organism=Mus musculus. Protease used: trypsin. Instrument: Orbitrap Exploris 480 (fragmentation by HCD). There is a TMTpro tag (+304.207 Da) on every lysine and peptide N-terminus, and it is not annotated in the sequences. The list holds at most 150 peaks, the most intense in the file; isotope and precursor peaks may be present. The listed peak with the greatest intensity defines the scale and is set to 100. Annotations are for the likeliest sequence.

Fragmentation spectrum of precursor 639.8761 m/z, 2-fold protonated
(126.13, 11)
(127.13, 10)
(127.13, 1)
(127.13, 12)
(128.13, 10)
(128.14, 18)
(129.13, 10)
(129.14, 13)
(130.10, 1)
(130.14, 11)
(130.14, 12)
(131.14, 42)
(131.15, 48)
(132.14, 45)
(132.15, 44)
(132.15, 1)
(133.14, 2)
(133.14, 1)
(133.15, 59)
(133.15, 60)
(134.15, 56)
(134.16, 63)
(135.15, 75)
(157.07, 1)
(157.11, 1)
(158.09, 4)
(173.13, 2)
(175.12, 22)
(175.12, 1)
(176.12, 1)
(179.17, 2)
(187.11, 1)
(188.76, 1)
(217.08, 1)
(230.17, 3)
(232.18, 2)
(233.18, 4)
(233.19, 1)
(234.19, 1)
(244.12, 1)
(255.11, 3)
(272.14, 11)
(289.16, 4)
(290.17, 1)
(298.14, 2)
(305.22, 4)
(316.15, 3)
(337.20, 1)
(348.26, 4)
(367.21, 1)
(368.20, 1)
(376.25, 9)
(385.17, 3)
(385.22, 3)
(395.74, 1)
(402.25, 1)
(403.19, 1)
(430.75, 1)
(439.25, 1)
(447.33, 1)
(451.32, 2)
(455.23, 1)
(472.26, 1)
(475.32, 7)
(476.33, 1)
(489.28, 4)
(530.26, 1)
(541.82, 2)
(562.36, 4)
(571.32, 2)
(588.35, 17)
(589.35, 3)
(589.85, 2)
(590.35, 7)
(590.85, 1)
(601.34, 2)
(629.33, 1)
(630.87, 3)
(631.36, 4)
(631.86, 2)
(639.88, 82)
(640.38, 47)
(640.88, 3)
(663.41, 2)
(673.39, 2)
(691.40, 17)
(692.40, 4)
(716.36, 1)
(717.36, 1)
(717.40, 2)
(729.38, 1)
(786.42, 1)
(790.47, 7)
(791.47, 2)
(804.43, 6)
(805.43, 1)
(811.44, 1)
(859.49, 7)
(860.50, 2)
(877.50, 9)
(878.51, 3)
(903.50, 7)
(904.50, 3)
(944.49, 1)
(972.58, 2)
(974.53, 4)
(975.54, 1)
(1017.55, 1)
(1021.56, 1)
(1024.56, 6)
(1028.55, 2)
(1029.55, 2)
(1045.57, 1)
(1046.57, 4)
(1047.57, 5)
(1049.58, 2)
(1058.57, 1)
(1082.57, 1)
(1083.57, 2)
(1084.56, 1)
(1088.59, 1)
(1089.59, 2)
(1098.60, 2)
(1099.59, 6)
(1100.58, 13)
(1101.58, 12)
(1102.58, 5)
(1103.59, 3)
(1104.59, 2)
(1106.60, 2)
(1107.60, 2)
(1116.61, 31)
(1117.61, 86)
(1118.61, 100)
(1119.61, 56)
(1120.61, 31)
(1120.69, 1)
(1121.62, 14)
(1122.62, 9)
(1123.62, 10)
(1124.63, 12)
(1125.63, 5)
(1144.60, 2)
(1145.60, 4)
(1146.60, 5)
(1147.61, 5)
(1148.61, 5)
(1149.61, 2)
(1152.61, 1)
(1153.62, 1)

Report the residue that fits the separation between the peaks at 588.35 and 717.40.
For a gap of 129.05, the match is glutamate (E), with residue mass 129.04.

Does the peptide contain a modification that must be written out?
Modifications to report: none.

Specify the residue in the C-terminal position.
The residue is arginine (R).

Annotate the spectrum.
126.13 reporter ion, 127.13 reporter ion, 127.13 reporter ion, 127.13 reporter ion, 128.13 reporter ion, 128.14 reporter ion, 129.13 reporter ion, 129.14 reporter ion, 130.14 reporter ion, 130.14 reporter ion, 131.14 reporter ion, 131.15 reporter ion, 132.14 reporter ion, 132.15 reporter ion, 132.15 reporter ion, 133.14 reporter ion, 133.14 reporter ion, 133.15 reporter ion, 133.15 reporter ion, 134.15 reporter ion, 134.16 reporter ion, 135.15 reporter ion, 157.11 y1-H2O, 158.09 y1-NH3, 175.12 y1, 176.12 y1 13C, 272.14 y2-NH3, 289.16 y2, 290.17 y2 13C, 298.14 int VSE-H2O, 305.22 tag ion, 316.15 int VSE, 348.26 a1, 376.25 b1, 385.22 y3-NH3, 402.25 y3, 403.19 int SEVS, 447.33 a2, 472.26 y4-NH3, 475.32 b2, 476.33 b2 13C, 489.28 y4, 562.36 b3, 571.32 y5-NH3, 588.35 y5, 589.35 y5 13C, 630.87 precursor-H2O^2+, 631.36 precursor-NH3^2+, 631.86 precursor-NH3^2+ 13C, 639.88 precursor^2+, 640.38 precursor^2+ 13C, 640.88 precursor^2+ 13C2, 663.41 a4, 673.39 b4-H2O, 691.40 b4, 692.40 b4 13C, 717.40 y6, 786.42 y7-H2O, 790.47 b5, 791.47 b5 13C, 804.43 y7, 805.43 y7 13C, 859.49 b6-H2O, 860.50 b6-H2O 13C, 877.50 b6, 878.51 b6 13C, 903.50 y8, 904.50 y8 13C, 972.58 b7-H2O

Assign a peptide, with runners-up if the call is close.
1. AVSEVSINR	99%

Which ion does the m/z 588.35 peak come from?
The peak at m/z 588.35 is assigned to y5, which represents the last 5 residues (VSINR), charge 1+.

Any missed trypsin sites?
It has none.